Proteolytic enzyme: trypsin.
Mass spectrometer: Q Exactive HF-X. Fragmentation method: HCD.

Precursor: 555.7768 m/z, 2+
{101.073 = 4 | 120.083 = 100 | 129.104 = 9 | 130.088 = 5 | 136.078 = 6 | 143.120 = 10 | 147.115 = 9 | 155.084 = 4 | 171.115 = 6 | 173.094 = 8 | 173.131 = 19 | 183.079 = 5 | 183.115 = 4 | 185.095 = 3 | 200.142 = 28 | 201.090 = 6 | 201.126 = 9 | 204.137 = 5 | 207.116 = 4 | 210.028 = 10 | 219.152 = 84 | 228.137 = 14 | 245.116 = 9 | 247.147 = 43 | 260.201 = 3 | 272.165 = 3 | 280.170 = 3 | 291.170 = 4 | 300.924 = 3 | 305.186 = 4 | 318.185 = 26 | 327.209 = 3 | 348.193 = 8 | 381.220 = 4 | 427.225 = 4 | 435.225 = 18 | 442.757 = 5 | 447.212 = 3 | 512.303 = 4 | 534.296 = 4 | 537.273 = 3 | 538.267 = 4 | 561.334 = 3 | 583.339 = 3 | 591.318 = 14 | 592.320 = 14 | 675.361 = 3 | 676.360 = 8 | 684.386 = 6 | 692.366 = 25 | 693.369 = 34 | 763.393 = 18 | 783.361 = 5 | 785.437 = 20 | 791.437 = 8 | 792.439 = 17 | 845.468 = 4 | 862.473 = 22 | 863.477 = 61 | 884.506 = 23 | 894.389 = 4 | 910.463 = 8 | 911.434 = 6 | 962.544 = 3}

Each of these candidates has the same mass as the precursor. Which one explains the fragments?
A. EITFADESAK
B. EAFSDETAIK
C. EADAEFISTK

Pick B, EAFSDETAIK.

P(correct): 0.99
Marked peaks: 120.083 imm(F) | 763.393 y(7) | 129.104 y(1)-H2O | 147.115 y(1) | 173.094 a(2) | 676.360 y(6) | 910.463 y(8) | 201.090 b(2) | 130.088 y(1)-NH3 | 183.079 b(2)-H2O | 561.334 y(5) | 260.201 y(2) | 272.165 y(5)-H2O^2
Apparently also in the isolation window: FVAVTGVSGSGK, 2+, precursor 554.81. Ions: 204.137 y(2) | 247.147 b(2) | 291.170 y(3) | 318.185 b(3) | 348.193 y(4) | 435.225 y(5) | 534.296 y(6) | 591.318 y(7) | 692.366 y(8) | 791.437 y(9) | 862.473 y(10)